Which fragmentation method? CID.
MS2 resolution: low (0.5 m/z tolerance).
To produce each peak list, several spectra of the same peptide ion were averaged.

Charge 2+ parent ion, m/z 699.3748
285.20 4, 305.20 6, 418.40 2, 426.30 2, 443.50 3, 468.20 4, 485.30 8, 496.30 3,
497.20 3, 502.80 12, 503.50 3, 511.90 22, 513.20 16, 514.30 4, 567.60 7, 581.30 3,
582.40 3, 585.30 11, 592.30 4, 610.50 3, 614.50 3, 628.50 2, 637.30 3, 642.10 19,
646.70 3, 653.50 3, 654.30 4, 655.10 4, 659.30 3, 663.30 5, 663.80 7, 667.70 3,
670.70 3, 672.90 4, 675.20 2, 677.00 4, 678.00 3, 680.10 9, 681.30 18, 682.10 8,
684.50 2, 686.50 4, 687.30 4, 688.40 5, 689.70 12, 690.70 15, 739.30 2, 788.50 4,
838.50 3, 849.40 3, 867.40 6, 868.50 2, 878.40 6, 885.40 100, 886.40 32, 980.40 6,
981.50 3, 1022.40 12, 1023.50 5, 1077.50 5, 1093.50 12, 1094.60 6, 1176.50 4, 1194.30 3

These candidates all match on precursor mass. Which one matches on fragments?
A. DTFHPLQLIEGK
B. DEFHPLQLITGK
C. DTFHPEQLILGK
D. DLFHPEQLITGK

D
Totals of matched b and y ions: 3 for A, 10 for B, 2 for C and 17 for D.

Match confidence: 99%
Peaks accounted for: y3+ = 305.20, a4+ = 485.30, y9-H2O++ = 502.80, y9++ = 511.90, b4+ = 513.20, y10++ = 585.30, b5-H2O+ = 592.30, y11++ = 642.10, y6+ = 659.30, b6+ = 739.30, y7+ = 788.50, b7-H2O+ = 849.40, y8+ = 885.40, y8+ M+1 = 886.40, b8+ = 980.40, b8+ M+1 = 981.50, y9+ = 1022.40, y9+ M+1 = 1023.50, b9+ = 1093.50, b9+ M+1 = 1094.60, b10-H2O+ = 1176.50